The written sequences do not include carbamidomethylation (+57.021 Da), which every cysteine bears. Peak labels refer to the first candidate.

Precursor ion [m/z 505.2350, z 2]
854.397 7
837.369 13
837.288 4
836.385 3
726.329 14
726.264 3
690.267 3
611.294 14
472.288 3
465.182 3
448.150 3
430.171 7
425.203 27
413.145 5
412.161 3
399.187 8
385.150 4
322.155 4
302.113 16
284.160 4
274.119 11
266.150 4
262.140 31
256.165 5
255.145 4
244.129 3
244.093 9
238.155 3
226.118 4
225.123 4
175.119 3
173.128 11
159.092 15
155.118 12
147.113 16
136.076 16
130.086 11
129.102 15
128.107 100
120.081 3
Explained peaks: 128.107 is a1, 129.102 is y1-H2O, 130.086 is y1-NH3, 136.076 is immonium Y, 147.113 is y1, 159.092 is immonium W, 244.093 is internal QD, 244.129 is y2-H2O, 256.165 is a2, 262.140 is y2, 266.150 is b2-H2O, 274.119 is internal DW-CO, 284.160 is b2, 302.113 is internal DW, 399.187 is b3, 425.203 is y3, 430.171 is internal QDW
Candidate: (ac)-IQDWYDK (98%)
Mods: acetylation on the N-terminus | Formula: C47H64N10O15 | Theoretical neutral mass: 1008.4553 Da | Backbone bonds with an ion: 5 of 6 | Organism: Homo sapiens

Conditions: The sample analysed here came from Homo sapiens. The sample was digested using trypsin. Fragmentation used: HCD.